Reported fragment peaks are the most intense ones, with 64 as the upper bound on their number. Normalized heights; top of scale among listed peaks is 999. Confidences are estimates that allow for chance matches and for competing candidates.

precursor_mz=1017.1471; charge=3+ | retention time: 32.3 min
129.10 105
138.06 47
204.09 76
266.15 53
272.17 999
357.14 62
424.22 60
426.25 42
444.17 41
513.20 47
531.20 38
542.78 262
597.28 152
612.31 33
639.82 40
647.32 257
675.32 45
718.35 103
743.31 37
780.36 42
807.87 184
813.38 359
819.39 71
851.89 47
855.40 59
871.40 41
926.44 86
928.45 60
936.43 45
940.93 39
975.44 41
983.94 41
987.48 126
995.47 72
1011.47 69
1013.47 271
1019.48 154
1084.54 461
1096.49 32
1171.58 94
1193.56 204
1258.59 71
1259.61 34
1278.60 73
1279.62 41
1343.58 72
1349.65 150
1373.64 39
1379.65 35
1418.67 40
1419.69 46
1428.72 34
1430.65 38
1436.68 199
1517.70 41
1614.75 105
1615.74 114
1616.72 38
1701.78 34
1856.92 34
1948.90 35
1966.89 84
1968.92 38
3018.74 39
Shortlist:
1) GDKGEQGPPGPTGPQGPIGQPGPSGADGEPGPR with an M+1 precursor	doubtful
2) GDKGEQGPPGPTGPQGPIGQ[Deamidated]PGPSGADGEPGPR	doubtful
3) GDKGEQGPPGPTGPQ[Deamidated]GPIGQPGPSGADGEPGPR	doubtful
Peak annotations under the best match:
- y_2, 272.17
- y_4, 426.25
- y_6, 612.31
- y_9, 855.40
- y_13, 1193.56
- y_13^2, 597.28
- b_20^2, 928.45

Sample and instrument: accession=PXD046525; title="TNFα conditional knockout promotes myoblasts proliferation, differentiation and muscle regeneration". Taxon: Mus musculus. Recorded for this sample: material: primary myoblasts; genotype: floxed control (Tnf flox); time: 2 days differentiation; extract: nuclear protein fraction. Protein cleavage by trypsin. The spectra come from Orbitrap Exploris 480, and fragmentation was by HCD.